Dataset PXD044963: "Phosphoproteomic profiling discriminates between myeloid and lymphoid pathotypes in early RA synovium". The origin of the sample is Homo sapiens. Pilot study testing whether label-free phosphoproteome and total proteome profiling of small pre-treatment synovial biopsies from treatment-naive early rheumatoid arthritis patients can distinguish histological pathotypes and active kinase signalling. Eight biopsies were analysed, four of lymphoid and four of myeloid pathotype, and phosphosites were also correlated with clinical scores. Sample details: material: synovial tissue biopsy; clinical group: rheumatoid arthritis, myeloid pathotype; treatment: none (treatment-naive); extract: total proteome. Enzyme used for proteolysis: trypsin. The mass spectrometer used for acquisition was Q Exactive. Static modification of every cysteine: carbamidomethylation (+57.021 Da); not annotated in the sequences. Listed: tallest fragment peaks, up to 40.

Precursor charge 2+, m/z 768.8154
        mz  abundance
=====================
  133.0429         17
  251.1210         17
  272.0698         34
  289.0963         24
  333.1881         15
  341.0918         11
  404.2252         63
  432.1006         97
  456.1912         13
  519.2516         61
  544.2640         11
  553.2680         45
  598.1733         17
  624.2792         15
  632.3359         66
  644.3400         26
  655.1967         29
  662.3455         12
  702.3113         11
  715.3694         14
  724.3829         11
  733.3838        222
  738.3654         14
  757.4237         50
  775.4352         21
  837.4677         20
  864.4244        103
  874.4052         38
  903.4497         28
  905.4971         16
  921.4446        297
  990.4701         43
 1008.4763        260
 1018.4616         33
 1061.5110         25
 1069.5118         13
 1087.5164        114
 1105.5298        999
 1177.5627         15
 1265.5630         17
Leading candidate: CQ(-17.03)CPSGMTLDATGR
Confidence: probable
Elemental formula: C59H97N19O23S3; Share of listed intensity explained: 86%; Backbone bonds with an ion: 10 of 13; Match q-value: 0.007; Protein: Fibrillin-1 (FBN1, P35555); Residues the ladder does not order: C1-Q2, T12-R14
Fragment assignments: 333.1881 [y3] | 404.2252 [y4] | 519.2516 [y5] | 632.3359 [y6] | 733.3838 [y7] | 864.4244 [y8] | 921.4446 [y9] | 1008.4763 [y10] | 1105.5298 [y11] | 553.2680 [y11++] | 1265.5630 [y12] | 272.0698 [b2] | 432.1006 [b3] | 715.3694 [y7-H2O] | 990.4701 [y10-H2O] | 1087.5164 [y11-H2O] | 544.2640 [y11-H2O++] | 624.2792 [y12-H2O++] | 598.1733 [b5-H2O] | 655.1967 [b6-H2O] | 133.0429 [a1]